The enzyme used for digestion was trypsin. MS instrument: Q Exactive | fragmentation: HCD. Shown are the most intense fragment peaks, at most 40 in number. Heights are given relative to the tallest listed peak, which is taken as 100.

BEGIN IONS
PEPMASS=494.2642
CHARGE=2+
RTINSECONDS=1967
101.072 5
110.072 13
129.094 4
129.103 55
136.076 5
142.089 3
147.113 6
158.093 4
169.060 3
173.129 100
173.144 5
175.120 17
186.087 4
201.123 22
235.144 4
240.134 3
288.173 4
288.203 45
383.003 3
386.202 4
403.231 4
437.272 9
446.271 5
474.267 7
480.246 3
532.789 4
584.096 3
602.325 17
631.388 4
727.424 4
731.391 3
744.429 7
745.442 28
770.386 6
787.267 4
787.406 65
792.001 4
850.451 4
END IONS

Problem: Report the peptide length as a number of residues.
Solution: The peptide has 9 residues.

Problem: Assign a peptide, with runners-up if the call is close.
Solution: SLGQQADIR
Assignment confidence: 99%

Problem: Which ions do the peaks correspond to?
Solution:
mz,ion
101.072,imm(Q)
158.093,y1-NH3
173.129,a2
175.120,y1
186.087,int(GQ)
201.123,b2
240.134,b3-H2O
288.203,y2
386.202,b4
403.231,y3
474.267,y4
602.325,y5
770.386,y7-NH3
787.406,y7

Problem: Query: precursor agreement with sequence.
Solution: The m/z calculates to 494.2645, so the error is -0.7 ppm.

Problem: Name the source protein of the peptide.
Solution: Fanconi anemia group I protein homolog (Fanci, Q8K368), residues 593 to 601.

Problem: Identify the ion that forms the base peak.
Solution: m/z 173.129 is a2: the first 2 residues (SL), charge 1+, minus CO.